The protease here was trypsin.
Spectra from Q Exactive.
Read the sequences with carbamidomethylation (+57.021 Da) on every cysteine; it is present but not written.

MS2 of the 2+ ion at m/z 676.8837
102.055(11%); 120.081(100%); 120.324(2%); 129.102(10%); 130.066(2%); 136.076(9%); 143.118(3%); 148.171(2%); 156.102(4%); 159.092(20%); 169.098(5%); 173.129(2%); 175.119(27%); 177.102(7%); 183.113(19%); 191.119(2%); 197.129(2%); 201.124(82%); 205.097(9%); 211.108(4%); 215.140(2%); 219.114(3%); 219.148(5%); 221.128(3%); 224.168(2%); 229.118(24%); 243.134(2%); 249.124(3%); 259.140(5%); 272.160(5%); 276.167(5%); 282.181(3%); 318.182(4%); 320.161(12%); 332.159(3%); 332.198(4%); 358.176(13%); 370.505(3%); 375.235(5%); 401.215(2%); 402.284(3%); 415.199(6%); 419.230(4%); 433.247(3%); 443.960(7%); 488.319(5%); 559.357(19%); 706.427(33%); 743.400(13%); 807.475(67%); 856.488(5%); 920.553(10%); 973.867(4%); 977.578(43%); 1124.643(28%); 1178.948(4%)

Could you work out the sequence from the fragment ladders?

Precursor m/z = 676.8837, charge = 2+, neutral mass = 1351.753 Da.

y ions read from the C-terminal end; the starting point is water plus a proton (19.018):
y1 175.119: +156.101 = R
y2 276.167: +101.048 = T
y3 375.235: +99.068 = V
y4 488.319: +113.084 = L/I
y5 559.357: +71.038 = A
y6 706.427: +147.070 = F
y7 807.475: +101.048 = T
y8 920.553: +113.078 = L/I
y9 977.578: +57.025 = G
y10 1124.643: +147.065 = F
The last y ion falls 228.12 short of MH+, which corresponds to a gap that fits D + L/I, or E + V (order open)

The steps fix (228.12 Da)FGLTFALVTR, where a mass stands for residues that they leave open. Mass does not tell L from I, so L stands for either.

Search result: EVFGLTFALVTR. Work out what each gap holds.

228.12 Da is EV, whose residues add up to 228.111.
The whole peptide comes to 1351.750 Da, against 1351.753 measured.

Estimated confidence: 99%
Peak labels: {"102.055": "a1", "120.081": "Imm-F", "175.119": "y1", "177.102": "FG-CO internal", "191.119": "FA-CO internal", "197.129": "LT-H2O internal", "201.124": "a2", "205.097": "FG internal", "211.108": "b2-H2O", "215.140": "LT internal", "219.114": "FA internal", "221.128": "TF-CO internal", "229.118": "b2", "249.124": "TF internal", "259.140": "y2-NH3", "272.160": "GLT internal", "276.167": "y2", "318.182": "FGL internal", "320.161": "TFA internal", "332.198": "FAL internal", "358.176": "b3-H2O", "375.235": "y3", "415.199": "b4-H2O", "419.230": "FGLT internal", "433.247": "LTFA internal", "488.319": "y4", "559.357": "y5", "706.427": "y6", "807.475": "y7", "920.553": "y8", "977.578": "y9", "1124.643": "y10"}